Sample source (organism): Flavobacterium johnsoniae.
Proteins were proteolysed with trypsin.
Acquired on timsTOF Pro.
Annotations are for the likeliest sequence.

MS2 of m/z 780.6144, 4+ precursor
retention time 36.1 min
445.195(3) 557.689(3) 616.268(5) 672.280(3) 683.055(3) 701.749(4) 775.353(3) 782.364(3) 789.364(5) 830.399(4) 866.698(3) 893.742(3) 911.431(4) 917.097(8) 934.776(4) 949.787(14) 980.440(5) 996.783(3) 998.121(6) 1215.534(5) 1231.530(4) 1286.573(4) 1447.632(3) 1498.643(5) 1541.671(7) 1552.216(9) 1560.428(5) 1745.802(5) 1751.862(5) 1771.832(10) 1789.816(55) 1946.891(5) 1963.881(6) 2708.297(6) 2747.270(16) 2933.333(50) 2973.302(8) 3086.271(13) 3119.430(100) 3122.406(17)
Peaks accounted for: none
Suggested sequence: unidentified
Observed mass: 3118.428 Da